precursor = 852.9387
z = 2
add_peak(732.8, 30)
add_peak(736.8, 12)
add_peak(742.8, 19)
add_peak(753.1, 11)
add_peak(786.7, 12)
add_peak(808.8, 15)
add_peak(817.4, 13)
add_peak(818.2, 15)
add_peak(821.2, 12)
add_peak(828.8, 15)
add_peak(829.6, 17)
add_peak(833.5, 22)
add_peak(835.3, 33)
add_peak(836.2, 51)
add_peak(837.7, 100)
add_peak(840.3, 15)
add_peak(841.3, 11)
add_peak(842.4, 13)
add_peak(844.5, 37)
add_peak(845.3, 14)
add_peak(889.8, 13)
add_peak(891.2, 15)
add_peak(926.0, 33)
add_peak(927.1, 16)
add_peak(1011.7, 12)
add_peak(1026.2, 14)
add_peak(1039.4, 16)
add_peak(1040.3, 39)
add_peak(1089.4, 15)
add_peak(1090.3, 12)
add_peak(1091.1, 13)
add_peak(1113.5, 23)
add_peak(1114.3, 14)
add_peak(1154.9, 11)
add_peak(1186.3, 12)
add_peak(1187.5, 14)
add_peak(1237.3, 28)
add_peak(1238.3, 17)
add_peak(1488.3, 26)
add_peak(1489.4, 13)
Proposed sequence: LQNLFAQHGTVYDAK, probability 0.60
Observed mass: 1703.863 Da
What each peak is: 732.8 [y13++], 1089.4 [y10+], 1090.3 [y10+ M+1]

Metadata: Biological source: Ceratopteris richardii. Native protein complexes of fern (Ceratopteris richardii) frond extract were separated by size exclusion chromatography to profile co-fractionating proteins. Runs are consecutive fractions of a single separation, with no treatment comparison. Experimental condition: run type: fraction series; material: frond extract; extract: native extract, size exclusion chromatography. Digestion: trypsin. Data acquired on Orbitrap Fusion. Fragment tolerance: 0.5 m/z.